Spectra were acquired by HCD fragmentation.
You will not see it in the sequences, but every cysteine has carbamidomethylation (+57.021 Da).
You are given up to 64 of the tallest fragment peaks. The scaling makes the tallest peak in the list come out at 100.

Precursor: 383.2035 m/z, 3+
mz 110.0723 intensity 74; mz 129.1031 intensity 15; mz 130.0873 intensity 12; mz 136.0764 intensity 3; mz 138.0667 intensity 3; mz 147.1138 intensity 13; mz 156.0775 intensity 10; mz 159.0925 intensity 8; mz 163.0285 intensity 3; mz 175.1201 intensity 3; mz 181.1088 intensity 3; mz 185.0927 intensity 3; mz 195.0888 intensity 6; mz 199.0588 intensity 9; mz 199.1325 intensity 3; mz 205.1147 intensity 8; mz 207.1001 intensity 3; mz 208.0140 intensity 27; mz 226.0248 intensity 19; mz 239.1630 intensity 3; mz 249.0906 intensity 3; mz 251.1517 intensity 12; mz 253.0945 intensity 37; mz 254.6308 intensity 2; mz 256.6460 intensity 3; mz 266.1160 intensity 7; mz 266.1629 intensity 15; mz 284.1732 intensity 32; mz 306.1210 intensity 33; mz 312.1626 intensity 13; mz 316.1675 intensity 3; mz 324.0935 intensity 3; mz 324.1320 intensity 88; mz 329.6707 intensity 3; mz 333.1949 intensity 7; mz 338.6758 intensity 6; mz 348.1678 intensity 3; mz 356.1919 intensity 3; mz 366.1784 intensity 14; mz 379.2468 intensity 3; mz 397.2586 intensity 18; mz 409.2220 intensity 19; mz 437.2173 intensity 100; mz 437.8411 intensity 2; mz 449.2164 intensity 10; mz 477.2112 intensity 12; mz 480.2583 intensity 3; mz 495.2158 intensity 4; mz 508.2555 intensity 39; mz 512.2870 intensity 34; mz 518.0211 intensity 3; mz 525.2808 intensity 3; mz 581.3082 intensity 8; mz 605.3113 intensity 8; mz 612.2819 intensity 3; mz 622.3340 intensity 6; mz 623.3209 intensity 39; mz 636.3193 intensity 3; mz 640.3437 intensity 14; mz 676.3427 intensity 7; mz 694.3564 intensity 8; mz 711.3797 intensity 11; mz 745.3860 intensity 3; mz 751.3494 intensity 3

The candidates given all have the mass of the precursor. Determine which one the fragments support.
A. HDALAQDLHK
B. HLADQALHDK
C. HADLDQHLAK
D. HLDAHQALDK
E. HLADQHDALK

The peptide is HDALAQDLHK (A). Number of matched b and y ions: 16 for A, 9 for B, 5 for C, 7 for D and 6 for E.

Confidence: confident
Peak labels: 147.11 is y1, 284.17 is y2, 397.26 is y3, 199.13 is y3^2, 512.29 is y4, 256.65 is y4^2, 640.34 is y5, 711.38 is y6, 356.19 is y6^2, 253.09 is b2, 324.13 is b3, 437.22 is b4, 508.26 is b5, 254.63 is b5^2, 636.32 is b6, 751.35 is b7, 129.10 is y1-18, 130.09 is y1-17, 266.16 is y2-18, 379.25 is y3-18, 622.33 is y5-18, 623.32 is y5-17, 312.16 is y5-17^2, 694.36 is y6-17, 306.12 is b3-18, 409.22 is a4, 480.26 is a5, 251.15 is internal LH, 366.18 is internal DLH, 110.07 is immonium H